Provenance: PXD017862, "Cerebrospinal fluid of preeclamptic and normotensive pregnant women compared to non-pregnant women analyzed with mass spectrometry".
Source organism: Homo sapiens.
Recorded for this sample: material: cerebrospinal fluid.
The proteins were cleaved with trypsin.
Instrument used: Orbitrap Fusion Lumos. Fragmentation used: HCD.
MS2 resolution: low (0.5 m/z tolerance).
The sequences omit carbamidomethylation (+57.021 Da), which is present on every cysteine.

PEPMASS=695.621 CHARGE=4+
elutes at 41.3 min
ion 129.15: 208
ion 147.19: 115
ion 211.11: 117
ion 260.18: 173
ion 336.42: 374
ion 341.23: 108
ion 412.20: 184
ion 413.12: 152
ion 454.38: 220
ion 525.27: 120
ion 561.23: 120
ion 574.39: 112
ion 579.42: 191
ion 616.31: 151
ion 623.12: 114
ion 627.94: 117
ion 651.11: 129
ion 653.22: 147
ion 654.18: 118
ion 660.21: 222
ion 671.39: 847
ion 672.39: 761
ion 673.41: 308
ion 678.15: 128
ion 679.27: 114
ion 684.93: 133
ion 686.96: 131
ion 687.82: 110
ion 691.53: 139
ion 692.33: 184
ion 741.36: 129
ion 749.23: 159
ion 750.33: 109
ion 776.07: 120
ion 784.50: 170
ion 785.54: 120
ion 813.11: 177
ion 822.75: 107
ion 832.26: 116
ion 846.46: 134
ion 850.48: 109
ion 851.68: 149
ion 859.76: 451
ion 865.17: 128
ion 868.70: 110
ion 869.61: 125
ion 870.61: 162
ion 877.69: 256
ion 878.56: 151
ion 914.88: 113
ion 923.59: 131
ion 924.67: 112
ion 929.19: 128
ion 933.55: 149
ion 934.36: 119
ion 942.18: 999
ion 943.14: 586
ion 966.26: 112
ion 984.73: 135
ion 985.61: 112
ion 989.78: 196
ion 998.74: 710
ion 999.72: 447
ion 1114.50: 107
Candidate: ALRLPPTTTCQQ[Deamidated]QKEELLPAQDIK
ID confidence: 40%
Also possible: ALRLPPTTTCQ[Deamidated]QQKEELLPAQDIK [35%]; ALRLPPTTTCQQQ[Deamidated]KEELLPAQDIK [10%]
The site of the modification is ambiguous.
From protein: Complement factor B (CFB, P00751); Taxon: Homo sapiens; Observed mass: 2778.455 Da
Identified fragments under the best match: 129.15 = y1-H2O | 147.19 = y1 | 260.18 = y2 | 336.42 = y6^2+ | 341.23 = b3 | 454.38 = b4 | 574.39 = y5 | 671.39 = y6 | 684.93 = b12^2+ | 749.23 = b13^2+ | 784.50 = y7 | 813.11 = b14^2+ | 850.48 = b8 | 877.69 = b15^2+ | 914.88 = y15^2+ | 923.59 = a9 | 942.18 = b16^2+ | 998.74 = b17^2+